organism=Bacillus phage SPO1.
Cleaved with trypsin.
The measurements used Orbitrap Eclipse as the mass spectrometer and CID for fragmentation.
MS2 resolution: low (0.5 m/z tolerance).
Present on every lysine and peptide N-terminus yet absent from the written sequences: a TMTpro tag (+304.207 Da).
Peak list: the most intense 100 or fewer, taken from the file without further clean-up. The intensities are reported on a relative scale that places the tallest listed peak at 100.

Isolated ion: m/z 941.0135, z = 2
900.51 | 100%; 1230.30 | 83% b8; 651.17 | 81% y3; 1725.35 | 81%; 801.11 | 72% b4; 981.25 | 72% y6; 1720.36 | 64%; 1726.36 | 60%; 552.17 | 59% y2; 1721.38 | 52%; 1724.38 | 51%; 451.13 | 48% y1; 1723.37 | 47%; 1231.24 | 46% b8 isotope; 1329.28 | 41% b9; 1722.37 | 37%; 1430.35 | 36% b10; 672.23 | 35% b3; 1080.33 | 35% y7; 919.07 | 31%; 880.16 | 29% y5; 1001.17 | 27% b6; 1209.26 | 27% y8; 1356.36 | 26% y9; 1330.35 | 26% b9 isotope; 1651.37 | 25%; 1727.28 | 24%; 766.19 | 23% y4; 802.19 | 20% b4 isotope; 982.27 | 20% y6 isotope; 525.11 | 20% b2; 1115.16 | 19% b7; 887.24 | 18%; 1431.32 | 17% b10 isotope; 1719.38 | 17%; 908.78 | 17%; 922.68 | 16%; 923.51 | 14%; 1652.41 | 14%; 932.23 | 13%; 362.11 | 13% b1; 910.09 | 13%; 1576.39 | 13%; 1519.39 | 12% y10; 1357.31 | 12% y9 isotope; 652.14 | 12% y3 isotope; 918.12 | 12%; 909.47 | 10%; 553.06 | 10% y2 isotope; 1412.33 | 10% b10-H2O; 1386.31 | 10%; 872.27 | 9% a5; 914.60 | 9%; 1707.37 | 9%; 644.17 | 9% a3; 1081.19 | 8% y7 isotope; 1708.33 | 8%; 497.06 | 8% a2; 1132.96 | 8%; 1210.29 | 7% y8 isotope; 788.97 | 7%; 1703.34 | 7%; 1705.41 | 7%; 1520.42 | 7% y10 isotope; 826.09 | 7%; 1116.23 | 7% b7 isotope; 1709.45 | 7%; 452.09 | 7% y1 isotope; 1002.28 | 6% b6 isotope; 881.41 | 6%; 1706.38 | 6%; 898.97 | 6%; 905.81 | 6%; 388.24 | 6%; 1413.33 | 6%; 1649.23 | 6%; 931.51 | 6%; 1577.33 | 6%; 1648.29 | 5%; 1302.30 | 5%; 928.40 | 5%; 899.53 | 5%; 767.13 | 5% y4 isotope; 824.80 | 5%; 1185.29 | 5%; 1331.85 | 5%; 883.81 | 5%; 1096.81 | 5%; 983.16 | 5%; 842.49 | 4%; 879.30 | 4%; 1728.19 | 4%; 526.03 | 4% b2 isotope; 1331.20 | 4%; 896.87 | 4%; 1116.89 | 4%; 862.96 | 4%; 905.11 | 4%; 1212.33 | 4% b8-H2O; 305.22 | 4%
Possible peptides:
  GYFEVTNDVTK	confident
Mods: only the fixed ones
Molecular formula: C73[13C]14H135N15[15N]4O26
Precursor error: -2.8 ppm
Share of listed intensity explained: 52%
Backbone bonds with an ion: 10 of 10
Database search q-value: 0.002
Stretches of unproven order: none